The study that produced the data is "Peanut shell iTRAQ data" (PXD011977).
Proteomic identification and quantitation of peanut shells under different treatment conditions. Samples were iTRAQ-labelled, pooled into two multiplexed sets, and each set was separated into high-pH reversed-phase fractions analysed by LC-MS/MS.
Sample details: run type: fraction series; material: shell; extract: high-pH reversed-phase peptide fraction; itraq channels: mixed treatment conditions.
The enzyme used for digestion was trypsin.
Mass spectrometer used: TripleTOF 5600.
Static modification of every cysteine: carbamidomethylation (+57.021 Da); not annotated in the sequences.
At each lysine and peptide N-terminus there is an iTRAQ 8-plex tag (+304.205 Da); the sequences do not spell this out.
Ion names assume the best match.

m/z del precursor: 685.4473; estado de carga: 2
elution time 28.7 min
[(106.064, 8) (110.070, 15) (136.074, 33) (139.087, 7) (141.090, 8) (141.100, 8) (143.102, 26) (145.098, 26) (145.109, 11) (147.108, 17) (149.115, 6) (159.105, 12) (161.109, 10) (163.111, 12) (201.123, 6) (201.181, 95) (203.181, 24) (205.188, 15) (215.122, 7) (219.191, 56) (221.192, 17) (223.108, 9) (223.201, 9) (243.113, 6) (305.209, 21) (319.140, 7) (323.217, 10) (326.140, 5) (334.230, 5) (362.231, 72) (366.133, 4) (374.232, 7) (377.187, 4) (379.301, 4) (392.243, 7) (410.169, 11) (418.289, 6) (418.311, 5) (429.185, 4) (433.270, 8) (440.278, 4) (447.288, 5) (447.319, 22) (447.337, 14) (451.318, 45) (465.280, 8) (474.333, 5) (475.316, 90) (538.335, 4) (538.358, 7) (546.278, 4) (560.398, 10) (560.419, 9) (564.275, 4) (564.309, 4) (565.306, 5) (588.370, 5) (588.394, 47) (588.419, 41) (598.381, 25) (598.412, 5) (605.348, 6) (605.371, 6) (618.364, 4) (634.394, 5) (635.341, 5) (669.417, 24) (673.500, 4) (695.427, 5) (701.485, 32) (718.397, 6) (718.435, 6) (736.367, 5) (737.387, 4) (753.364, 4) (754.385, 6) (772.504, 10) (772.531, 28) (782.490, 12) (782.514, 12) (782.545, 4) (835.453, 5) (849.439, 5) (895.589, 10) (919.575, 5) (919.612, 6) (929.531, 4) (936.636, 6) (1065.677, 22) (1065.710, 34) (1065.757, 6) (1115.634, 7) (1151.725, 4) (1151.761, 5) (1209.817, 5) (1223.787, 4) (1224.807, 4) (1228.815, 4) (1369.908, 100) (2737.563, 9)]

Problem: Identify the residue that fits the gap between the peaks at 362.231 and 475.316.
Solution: The observed gap, 113.085, agrees with the residue mass of leucine or isoleucine (L/I), 113.084.

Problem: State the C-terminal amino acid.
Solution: Lysine, symbol K.

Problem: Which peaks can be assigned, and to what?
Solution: 305.209 [tag ion] | 362.231 [b1] | 447.319 [a2] | 451.318 [y1] | 475.316 [b2] | 560.398 [a3] | 588.394 [b3] | 598.381 [y2] | 669.417 [y3] | 701.485 [b4] | 772.531 [b5] | 782.514 [y4] | 895.589 [y5] | 919.575 [b6]

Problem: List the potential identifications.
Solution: GLIIAFK
Probability correct: 0.95

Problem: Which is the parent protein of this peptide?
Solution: La protein (Ahy_B10g104983, A0A444X700), residues 230 to 236 (other genes whose proteins hold it: 2).

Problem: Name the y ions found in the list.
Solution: y1, y2, y3, y4 and y5.

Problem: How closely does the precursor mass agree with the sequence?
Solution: Taking 685.4550 as the calculated m/z, the error equals -11.2 ppm.

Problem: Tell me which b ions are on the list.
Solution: b1, b2, b3, b4, b5 and b6.